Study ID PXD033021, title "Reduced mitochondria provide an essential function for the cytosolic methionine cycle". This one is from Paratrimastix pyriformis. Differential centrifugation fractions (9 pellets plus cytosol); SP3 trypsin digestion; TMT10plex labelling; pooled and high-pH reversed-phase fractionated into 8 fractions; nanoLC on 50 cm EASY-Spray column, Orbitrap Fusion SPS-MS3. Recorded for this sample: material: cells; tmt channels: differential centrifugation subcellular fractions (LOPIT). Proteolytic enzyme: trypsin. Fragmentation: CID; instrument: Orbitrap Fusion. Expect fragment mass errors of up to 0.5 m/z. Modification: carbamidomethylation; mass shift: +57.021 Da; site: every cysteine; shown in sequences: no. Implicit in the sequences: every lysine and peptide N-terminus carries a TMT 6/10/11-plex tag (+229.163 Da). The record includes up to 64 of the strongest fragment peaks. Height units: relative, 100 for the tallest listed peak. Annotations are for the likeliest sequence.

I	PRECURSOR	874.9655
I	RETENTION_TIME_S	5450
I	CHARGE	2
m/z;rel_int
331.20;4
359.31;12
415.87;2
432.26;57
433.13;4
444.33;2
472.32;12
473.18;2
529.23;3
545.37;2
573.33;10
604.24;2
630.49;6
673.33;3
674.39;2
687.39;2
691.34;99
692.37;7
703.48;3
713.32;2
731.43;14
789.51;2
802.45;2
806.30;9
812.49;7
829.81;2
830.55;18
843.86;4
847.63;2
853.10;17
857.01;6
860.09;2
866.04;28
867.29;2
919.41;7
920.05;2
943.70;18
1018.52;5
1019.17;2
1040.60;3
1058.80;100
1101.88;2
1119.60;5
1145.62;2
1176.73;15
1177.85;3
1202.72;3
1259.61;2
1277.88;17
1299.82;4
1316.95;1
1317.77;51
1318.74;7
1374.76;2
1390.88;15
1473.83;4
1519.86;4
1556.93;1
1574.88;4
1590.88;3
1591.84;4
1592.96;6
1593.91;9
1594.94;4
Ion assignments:
y4	432.26
y7 +SGD	691.34
y8 +D	806.30
y9 +I	919.41
y10 +V	1018.52
y11 +T	1119.60
y12 +G	1176.73
y13 +T	1277.88
y14 +L	1390.88
b1 +E	359.31
b2 +L	472.32
b3 +T	573.33
b4 +G	630.49
b5 +T	731.43
b6 +V	830.55
b7 +I	943.70
b8 +D	1058.80
b9 +S	1145.62
b10 +G	1202.72
b11 +D	1317.77
b12 +G	1374.76
b13 +V	1473.83
b14 +T	1574.88
y5-H2O	529.23
y7-H2O	673.33
y8-NH3	789.51
b5-H2O	713.32
b6-H2O	812.49
b8-H2O	1040.60
b11-H2O	1299.82
b14-H2O	1556.93
a1	331.20
a2	444.33
a3	545.37
a5	703.48
a6	802.45
p-H2O^2+	866.04
y4 M+1	433.13
b2 M+1	473.18
y7 M+1	692.37
y12 M+1	1177.85
b11 M+1	1318.74
Potential peptides:
1) ELTGTVIDSGDGVTR, 99%
Modifications: only the fixed ones
Elemental formula: C70[13C]4H126N19[15N]O28
Error: +0.5 ppm
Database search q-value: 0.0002
Protein's organism: Paratrimastix pyriformis
Observed mass: 1747.916 Da